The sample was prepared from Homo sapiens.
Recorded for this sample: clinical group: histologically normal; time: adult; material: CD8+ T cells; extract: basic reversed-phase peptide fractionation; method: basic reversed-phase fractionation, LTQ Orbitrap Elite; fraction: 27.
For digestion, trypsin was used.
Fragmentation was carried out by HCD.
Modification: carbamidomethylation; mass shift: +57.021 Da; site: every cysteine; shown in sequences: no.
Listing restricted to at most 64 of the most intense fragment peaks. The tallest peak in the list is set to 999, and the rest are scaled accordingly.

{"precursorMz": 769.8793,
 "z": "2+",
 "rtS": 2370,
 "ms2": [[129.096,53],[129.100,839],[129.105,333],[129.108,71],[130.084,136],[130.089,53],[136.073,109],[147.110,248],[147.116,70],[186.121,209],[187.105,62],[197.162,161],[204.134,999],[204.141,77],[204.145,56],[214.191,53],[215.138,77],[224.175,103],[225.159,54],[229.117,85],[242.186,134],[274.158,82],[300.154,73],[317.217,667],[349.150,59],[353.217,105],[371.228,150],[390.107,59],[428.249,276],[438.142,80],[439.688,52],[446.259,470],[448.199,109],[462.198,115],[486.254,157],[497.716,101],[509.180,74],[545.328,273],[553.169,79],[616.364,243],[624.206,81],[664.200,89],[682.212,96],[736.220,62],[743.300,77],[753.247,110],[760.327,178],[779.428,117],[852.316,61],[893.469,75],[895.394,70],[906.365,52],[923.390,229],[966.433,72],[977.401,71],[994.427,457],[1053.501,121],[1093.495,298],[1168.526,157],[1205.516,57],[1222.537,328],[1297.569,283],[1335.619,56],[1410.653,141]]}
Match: KLEN(+0.98)CNYAVELGK
Confidence in the match: more likely than not, 70%
Runners-up: KIEN(+0.98)CNYAVELGK [less likely, 30%]
Measured neutral mass: 1537.744 Da
Fragment annotation (best match):
y1-18: 129.100
y1-17: 130.084
imm. Y: 136.073
y1: 147.110
y2-18: 186.121
y2-17: 187.105
y2: 204.134
a2: 214.191
b2-18: 224.175
b2-17: 225.159
int. VE: 229.117
b2: 242.186
int. AVE: 300.154
y3: 317.217
int. NYA: 349.150
b3-18: 353.217
b3: 371.228
int. N(+0.98)CN: 390.107
y4-18: 428.249
int. CNY: 438.142
y4: 446.259
b7(2+): 462.198
b4: 486.254
b8(2+): 497.716
int. CNYA: 509.180
y5: 545.328
int. N(+0.98)CNY: 553.169
y6: 616.364
b6-17: 743.300
b6: 760.327
y7: 779.428
y8: 893.469
a7: 895.394
b7-17: 906.365
b7: 923.390
a8: 966.433
b8-17: 977.401
b8: 994.427
y9: 1053.501
b9: 1093.495
y10: 1168.526
b10-17: 1205.516
b10: 1222.537
y11: 1297.569
b11: 1335.619
y12: 1410.653